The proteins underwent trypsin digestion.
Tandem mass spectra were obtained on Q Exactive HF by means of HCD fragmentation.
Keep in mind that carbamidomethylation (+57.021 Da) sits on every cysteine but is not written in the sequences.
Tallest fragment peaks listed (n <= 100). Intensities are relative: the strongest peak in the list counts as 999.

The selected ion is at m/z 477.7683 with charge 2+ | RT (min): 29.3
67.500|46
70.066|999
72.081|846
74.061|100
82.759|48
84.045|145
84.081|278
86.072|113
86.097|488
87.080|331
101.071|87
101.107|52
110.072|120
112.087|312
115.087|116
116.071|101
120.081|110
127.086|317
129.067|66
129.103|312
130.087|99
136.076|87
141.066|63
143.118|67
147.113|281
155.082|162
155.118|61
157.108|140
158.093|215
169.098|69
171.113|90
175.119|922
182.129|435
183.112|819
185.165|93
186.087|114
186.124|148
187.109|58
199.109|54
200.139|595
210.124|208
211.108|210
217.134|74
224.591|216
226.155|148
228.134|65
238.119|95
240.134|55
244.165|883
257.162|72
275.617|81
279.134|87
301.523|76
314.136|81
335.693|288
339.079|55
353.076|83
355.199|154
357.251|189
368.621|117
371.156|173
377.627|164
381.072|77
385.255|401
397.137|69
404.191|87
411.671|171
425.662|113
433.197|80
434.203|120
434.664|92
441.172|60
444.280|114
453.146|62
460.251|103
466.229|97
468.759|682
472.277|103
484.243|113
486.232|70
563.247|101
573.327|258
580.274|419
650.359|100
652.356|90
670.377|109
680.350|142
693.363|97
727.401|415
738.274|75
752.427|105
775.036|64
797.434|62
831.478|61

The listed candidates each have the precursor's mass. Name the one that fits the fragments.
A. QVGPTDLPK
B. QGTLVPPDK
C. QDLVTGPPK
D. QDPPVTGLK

Option A, QVGPTDLPK. Counting the matched b and y ions gives 9 for A, 2 for B, 2 for C and 1 for D.

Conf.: 0.99
Explained peaks: 147.113 y1, 244.165 y2, 357.251 y3, 472.277 y4, 573.327 y5, 670.377 y6, 335.693 y6²⁺, 727.401 y7, 228.134 b2, 129.103 y1-H2O, 130.087 y1-NH3, 226.155 y2-H2O, 355.199 y7-H2O²⁺, 210.124 b2-H2O, 211.108 b2-NH3, 466.229 b5-NH3, 580.274 b6-H2O, 693.363 b7-H2O, 101.071 a1, 200.139 a2, 257.162 a3, 468.759 precursor-H2O²⁺, 127.086 int GP-CO, 155.082 int GP, 171.113 int PT-CO, 199.109 int PT, 314.136 int PTD, 371.156 int GPTD, 70.066 P immonium, 72.081 V immonium, 74.061 T immonium, 84.045 Q-NH3 immonium, 84.081 K-NH3 immonium, 86.097 L/I immonium, 101.107 K immonium